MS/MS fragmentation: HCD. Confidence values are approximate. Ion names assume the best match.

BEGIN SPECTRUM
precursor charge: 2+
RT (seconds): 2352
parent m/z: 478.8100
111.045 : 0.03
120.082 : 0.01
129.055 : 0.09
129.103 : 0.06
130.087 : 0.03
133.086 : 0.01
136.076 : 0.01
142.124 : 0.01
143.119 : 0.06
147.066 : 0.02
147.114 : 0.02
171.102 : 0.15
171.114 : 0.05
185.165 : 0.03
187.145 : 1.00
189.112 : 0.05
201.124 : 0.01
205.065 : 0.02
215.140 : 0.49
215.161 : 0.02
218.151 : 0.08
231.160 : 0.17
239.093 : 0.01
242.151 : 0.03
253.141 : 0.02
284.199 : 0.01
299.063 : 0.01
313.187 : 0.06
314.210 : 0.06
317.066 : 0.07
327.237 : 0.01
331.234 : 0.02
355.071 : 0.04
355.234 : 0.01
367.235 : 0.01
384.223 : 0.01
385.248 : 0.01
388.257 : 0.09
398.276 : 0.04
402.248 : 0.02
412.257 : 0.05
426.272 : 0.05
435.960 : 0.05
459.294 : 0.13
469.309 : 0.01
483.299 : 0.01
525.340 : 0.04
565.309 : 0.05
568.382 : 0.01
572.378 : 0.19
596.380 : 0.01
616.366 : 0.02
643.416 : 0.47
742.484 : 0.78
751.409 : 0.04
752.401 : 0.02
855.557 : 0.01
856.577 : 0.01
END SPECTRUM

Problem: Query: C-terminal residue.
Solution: K = lysine.

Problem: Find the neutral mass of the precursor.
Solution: The value is 955.605 Da, the product of (m/z − 1.00728) and 2.

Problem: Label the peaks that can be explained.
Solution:
ion	m/z
a_2	187.145
y_8	742.484
b_2	215.140
y_7	643.416
y_6	572.378
y_5	459.294
y_4	388.257
y_2	218.151
b_3	314.210
int(VA-CO)	143.119
int(ALAG)	313.187
y_1-H2O	129.103
int(VA)	171.114
y_1-NH3	130.087
int(LAG)	242.151
y_1	147.114
y_3	331.234
b_4	385.248
y_2-NH3	201.124
int(LVA)	284.199
int(VALA)	355.234
b_4-H2O	367.235

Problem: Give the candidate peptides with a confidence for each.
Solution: TLVALAGLAK
Conf.: 99%